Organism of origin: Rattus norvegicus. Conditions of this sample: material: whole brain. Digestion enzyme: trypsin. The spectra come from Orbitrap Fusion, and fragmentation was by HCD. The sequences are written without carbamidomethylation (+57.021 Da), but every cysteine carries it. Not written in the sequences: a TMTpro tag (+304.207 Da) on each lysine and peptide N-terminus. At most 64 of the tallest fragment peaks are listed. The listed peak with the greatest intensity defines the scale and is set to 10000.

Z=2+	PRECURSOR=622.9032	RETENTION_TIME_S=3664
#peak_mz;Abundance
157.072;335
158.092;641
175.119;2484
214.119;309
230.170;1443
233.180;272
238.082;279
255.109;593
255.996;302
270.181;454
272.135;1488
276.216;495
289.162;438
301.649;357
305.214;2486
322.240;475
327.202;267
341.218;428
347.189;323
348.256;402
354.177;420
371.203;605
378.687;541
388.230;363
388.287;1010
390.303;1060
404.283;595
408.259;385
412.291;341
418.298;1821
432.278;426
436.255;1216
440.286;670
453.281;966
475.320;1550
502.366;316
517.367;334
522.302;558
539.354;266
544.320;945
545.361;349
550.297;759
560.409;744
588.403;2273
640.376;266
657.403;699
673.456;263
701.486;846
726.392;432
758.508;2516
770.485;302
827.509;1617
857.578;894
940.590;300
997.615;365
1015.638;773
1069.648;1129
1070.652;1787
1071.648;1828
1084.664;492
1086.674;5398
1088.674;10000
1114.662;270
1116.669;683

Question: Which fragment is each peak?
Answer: {"b5": 758.508, "tag ion": 305.214, "y1": 175.119, "b3": 588.403, "b1": 418.298, "y8": 827.509, "b2": 475.320, "y2-NH3": 272.135, "a1": 390.303, "y5": 544.320, "b6": 857.578, "b4": 701.486, "a3": 560.409, "y6": 657.403, "y1-NH3": 158.092, "y3-NH3": 371.203, "int IGV": 270.181, "y2": 289.162, "int GIIG": 341.218, "y3": 388.230, "y7": 770.485, "y6-NH3": 640.376}

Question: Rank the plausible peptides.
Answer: LGIIGVVNR (confidence 99%)

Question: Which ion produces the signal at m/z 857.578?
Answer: m/z 857.578 = b6; the first 6 residues (LGIIGV), charge 1+.